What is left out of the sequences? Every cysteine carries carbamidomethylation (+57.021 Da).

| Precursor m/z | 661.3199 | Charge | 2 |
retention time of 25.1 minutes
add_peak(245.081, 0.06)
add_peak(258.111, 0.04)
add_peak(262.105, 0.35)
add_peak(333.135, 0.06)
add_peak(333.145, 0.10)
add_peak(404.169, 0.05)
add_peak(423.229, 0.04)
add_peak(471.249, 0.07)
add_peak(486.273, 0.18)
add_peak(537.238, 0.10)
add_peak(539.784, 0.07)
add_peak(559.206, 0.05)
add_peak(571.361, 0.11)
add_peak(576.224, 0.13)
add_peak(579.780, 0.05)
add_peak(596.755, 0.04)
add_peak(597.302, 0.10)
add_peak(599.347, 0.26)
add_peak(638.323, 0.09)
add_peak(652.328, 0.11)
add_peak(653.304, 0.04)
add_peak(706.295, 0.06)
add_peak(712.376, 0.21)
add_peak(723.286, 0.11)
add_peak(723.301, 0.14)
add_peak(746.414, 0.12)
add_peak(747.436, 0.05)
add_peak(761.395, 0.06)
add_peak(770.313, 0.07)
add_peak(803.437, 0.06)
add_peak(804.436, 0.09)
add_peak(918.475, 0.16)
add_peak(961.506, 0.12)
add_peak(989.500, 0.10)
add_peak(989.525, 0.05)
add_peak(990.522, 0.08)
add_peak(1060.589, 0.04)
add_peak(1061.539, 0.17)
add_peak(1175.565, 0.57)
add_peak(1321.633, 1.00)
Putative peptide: KKNDIFGDAADQ
Confidence: 99%
Modified residues: none
Chemical formula: C56H88N16O21
Matched intensity: 66%
Order not shown by the fragments: K1-D4
Marked peaks: y2-17 = 245.081; y2 = 262.105; y3 = 333.145; b4 = 486.273; y6-17 = 559.206; y6 = 576.224; b11-17^2 = 579.780; b5 = 599.347; precursor-18^2 = 652.328; y7 = 723.301; b6 = 746.414; b7 = 803.437; b8 = 918.475; a9 = 961.506; b9 = 989.500; b11 = 1175.565; precursor = 1321.633

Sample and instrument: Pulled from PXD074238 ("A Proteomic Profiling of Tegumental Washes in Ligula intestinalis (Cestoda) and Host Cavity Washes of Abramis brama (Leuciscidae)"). Washes in PBS with protease inhibitors; SDS lysis, TCEP reduction, chloroacetamide alkylation, S-Trap trypsin digestion; nano-LC on Aurora C18 column, 70-min gradient; timsTOF Pro positive-mode DDA-PASEF. Experimental condition: extract: PBS wash with protease inhibitors. Proteins were proteolysed with trypsin. The mass spectrometer used for acquisition was timsTOF Pro.